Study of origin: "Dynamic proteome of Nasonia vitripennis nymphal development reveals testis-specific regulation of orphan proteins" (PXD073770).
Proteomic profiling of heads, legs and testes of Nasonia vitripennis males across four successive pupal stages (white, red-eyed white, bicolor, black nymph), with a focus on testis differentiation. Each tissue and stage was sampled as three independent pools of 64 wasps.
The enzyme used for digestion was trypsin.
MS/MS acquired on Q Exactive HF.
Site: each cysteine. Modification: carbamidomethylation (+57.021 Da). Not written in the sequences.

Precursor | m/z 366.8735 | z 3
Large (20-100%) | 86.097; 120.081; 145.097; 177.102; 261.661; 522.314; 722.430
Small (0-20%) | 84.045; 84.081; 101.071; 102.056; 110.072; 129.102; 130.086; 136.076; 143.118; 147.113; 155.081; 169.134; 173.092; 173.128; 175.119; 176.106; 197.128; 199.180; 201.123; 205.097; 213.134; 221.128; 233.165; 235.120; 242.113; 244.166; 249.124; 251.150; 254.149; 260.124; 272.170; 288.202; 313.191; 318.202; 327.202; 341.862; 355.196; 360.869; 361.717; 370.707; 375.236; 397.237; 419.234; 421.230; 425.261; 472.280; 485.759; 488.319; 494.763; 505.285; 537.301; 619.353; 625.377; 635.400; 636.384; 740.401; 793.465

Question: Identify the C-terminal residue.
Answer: Arginine [R].

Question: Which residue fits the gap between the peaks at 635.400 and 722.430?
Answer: Here the gap is 87.030, a match for serine (S) with its residue mass of 87.032.

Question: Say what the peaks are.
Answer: y1 +R = 175.119, y2 +L = 288.202, y3 +H = 425.261, y3^2 = 213.134, y4 +P = 522.314, y4^2 = 261.661, y5 +I = 635.400, y5^2 = 318.202, y6 +S = 722.430, y6^2 = 361.717, y7 +A = 793.465, y7^2 = 397.237, b2 +GF = 205.097, y4-NH3 = 505.285, a2 = 177.102, precursor-H2O^3 = 360.869, int(TA-CO) = 145.097, int(TA-H2O) = 155.081, int(TA) = 173.092, int(SI-CO) = 173.128, int(SI) = 201.123, int(FT-CO) = 221.128, int(PH) = 235.120, int(TAS-H2O) = 242.113, int(FT) = 249.124, int(HL) = 251.150, int(TAS) = 260.124, imm(L/I) = 86.097, imm(H) = 110.072, imm(F) = 120.081

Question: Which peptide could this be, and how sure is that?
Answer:
- GFTASIPHLR | confident, 99%
Likely co-fragmented peptide: IFTDHLLSR, 3+, precursor 367.87. Ions: y3 = 375.236, y4 = 488.319, y5 = 625.377, y6 = 740.401